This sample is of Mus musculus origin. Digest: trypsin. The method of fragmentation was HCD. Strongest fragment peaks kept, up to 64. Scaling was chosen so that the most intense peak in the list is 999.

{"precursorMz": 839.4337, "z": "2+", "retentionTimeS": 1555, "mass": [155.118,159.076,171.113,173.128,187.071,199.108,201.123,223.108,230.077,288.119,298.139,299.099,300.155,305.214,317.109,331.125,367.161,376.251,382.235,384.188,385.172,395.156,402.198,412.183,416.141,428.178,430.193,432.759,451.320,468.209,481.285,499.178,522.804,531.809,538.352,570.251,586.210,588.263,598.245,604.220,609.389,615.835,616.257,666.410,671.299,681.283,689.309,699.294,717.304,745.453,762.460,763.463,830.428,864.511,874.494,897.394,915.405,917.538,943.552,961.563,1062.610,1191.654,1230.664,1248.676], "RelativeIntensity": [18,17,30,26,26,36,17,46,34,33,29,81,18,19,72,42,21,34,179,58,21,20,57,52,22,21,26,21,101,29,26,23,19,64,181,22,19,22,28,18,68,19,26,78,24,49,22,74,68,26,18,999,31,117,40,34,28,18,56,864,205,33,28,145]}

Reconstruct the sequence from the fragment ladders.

The precursor is at m/z 839.4337, its charge is 2+, and its neutral mass is 1676.853 Da.

y fragments, read from the C-terminus, starting with one water and one proton (19.018):
y1 451.320: +432.302 = K(+304.21)
y2 538.352: +87.032 = S
y3 609.389: +71.037 = A
y4 666.410: +57.021 = G
y5 763.463: +97.053 = P
y6 864.511: +101.048 = T
y7 961.563: +97.052 = P
y8 1062.610: +101.047 = T
y9 1191.654: +129.044 = E
y10 1248.676: +57.022 = G
MH+ - last y ion: 429.18 = a stretch of undetermined residues

b series (read from the N-terminus; start 1.007, a proton):
b 230.077: +229.070 = tentatively D + N, order unknown
b 317.109: +87.032 = S
b 430.193: +113.084 = L/I
b 616.257: +186.064 = tentatively W, or A + D, or E + G, order unknown
b 717.304: +101.047 = T
b 915.405: +198.101 = tentatively P + T, order unknown

Putting the steps together: <229.070>SLGETPTPGASK(+304.21). This is not a full sequence. Any L could be I.

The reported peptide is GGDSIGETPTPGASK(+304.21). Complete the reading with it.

229.070 Da is GGD, whose residues add up to 229.070.
Total: 1676.854 Da calculated, 1676.853 Da from the precursor.

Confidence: near certain
Ion assignments: 763.463 is y5; 961.563 is y7; 1062.610 is y8; 538.352 is y2; 1248.676 is y10; 864.511 is y6; 451.320 is y1; 299.099 is b4-H2O; 666.410 is y4; 699.294 is b8-H2O; 317.109 is b4; 717.304 is b8; 609.389 is y3; 531.809 is y8++; 402.198 is a5; 943.552 is y7-H2O; 412.183 is b5-H2O; 199.108 is TP internal; 230.077 is b3; 897.394 is b10-H2O; 288.119 is GET internal; 1191.654 is y9; 830.428 is precursor-H2O++; 171.113 is IG internal; 915.405 is b10; 1230.664 is y10-H2O; 598.245 is b7-H2O; 616.257 is b7; 173.128 is SI-CO internal; 430.193 is b5; 745.453 is y5-H2O; 481.285 is y7++; 187.071 is GE internal; 588.263 is a7; 689.309 is a8; 385.172 is GETP internal; 615.835 is y10-H2O++; 305.214 is tag ion; 522.804 is y8-H2O++; 300.155 is IGE internal; 201.123 is SI internal; 159.076 is AS internal